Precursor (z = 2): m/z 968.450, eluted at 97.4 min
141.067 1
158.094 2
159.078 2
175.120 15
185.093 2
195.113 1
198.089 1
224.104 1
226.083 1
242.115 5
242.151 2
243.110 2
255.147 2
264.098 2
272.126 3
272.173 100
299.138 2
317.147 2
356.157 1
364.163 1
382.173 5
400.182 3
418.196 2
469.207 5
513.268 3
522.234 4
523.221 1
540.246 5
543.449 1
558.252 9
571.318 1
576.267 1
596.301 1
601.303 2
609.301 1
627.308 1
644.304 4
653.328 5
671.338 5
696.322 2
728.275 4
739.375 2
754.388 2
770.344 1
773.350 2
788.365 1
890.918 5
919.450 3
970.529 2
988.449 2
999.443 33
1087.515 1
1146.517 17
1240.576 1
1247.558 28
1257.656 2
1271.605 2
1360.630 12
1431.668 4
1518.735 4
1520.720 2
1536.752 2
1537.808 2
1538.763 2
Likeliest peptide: GTGTTSAITFPEEQEDPR
Confidence: 99%
Other contenders: none found
Modifications: none
Formula: C81H126N22O33
Matched intensity: 74%
Protein match: Protein PRRC1 (PRRC1, Q96M27)
Protein's organism: Homo sapiens
Order taken from the database: G1-T2, G3-T4, P11-E12, Q14-D16
Matched peaks: 175.120 is y1+, 272.173 is y2+, 644.304 is y5+, 773.350 is y6+, 999.443 is y8+, 1146.517 is y9+, 1247.558 is y10+, 1360.630 is y11+, 1431.668 is y12+, 1518.735 is y13+, 159.078 is b2+, 317.147 is b4+, 418.196 is b5+, 576.267 is b7+, 158.094 is y1-NH3+, 255.147 is y2-NH3+, 141.067 is b2-H2O+, 198.089 is b3-H2O+, 299.138 is b4-H2O+, 400.182 is b5-H2O+, 558.252 is b7-H2O+, 671.338 is b8-H2O+, 919.450 is b10-H2O+, 728.275 is int(PEEQED)

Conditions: organism=Homo sapiens. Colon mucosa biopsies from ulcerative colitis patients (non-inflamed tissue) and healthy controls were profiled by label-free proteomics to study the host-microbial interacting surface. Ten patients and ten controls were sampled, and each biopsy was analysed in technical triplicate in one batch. Biopsies homogenized in sodium deoxycholate buffer, FASP trypsin digestion, ethyl acetate phase inversion cleanup; nanoLC C18 50 cm column, 225 min gradient, Q Exactive Plus positive mode DDA top12, technical triplicates. The sample: material: colon mucosa biopsy (sigmoid); clinical group: ulcerative colitis (non-inflamed tissue); method: nanoLC C18, Q Exactive Plus, positive DDA, label-free. Fragmentation was carried out by HCD.